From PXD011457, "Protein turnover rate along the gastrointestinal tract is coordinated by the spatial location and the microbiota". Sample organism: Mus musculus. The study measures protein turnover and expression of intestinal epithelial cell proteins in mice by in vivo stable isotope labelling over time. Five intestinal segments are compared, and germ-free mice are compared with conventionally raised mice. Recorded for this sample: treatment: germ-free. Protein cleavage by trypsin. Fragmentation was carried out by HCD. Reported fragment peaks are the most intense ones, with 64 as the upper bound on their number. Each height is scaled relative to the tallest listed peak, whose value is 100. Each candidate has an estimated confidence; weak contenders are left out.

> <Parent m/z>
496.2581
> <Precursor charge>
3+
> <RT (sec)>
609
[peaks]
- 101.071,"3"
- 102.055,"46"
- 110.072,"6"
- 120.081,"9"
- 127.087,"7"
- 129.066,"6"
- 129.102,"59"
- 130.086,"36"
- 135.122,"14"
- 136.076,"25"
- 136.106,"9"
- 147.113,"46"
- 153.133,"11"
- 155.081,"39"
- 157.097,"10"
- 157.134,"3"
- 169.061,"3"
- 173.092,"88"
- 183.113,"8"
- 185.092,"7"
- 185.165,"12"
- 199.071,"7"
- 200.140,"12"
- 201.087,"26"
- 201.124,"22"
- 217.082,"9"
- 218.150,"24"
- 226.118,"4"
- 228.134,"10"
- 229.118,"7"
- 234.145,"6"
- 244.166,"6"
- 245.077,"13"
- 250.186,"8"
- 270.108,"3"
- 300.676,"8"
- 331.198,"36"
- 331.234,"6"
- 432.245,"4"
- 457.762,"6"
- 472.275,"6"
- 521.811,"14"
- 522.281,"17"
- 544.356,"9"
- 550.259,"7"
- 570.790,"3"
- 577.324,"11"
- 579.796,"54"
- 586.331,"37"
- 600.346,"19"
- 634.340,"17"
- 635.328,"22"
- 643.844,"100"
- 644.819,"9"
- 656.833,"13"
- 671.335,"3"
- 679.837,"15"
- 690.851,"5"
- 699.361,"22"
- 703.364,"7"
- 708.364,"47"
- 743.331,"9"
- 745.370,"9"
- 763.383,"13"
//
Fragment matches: 147.113 y1+ | 218.150 y2+ | 544.356 y5+ | 472.275 y8++ | 521.811 y9++ | 586.331 y10++ | 643.844 y11++ | 708.364 y12++ | 201.087 b2+ | 550.259 b9++ | 129.102 y1-H2O+ | 130.086 y1-NH3+ | 200.140 y2-H2O+ | 201.124 y2-NH3+ | 577.324 y10-H2O++ | 635.328 y11-NH3++ | 699.361 y12-H2O++ | 173.092 a2+ | 217.082 int. ED-CO | 228.134 int. VQ | 229.118 int. EV | 245.077 int. ED | 101.071 Q immonium | 102.055 E immonium
Suggested sequence: AEDEVQRDRVAAK, 0.99
Theoretical neutral mass: 1485.7536 Da | Precursor mass error: -0.7 ppm | Intensity explained: 60% | Bonds covered: 9 of 12 | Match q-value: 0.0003 | Measured neutral mass: 1485.752 Da